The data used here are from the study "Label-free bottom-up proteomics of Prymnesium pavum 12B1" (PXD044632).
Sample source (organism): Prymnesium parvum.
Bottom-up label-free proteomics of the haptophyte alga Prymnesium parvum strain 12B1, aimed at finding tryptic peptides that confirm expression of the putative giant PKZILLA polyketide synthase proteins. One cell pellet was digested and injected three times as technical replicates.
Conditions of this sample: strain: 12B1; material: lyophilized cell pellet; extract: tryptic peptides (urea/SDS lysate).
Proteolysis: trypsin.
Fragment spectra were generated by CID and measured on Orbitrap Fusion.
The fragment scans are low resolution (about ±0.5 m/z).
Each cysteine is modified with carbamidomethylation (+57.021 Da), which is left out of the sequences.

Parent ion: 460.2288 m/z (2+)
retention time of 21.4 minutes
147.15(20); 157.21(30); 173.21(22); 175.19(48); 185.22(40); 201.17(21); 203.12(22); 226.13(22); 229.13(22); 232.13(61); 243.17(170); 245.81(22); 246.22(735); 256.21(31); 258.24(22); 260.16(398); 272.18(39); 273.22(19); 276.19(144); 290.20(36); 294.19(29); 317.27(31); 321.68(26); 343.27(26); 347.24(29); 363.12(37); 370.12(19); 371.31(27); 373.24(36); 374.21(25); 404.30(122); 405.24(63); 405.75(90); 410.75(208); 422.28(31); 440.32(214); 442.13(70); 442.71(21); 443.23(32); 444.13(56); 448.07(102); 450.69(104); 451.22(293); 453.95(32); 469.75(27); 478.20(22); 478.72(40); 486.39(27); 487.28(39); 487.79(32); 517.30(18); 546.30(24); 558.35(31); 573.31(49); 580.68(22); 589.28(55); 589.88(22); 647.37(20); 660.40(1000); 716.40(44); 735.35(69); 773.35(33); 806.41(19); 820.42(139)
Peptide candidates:
  VCSDPTLK: fairly confident, 85%
Molecular formula: C38H66N10O14S
Theoretical neutral mass: 918.4481 Da
Precursor mass error: -5.5 ppm
Intensity explained: 50%
Bonds covered: 4 of 7
Protein's organism: Prymnesium parvum
Ion assignments: y1 at 147.15, a2 at 232.13, y2-NH3 at 243.17, b2 or y2 at 260.16, y3-H2O at 343.27, b3 at 347.24, y7^2+ at 410.75, y4-H2O at 440.32, b4-H2O at 444.13, prec-H2O^2+ at 451.22, y5 at 573.31, y6 at 660.40, b7 at 773.35, y7 at 820.42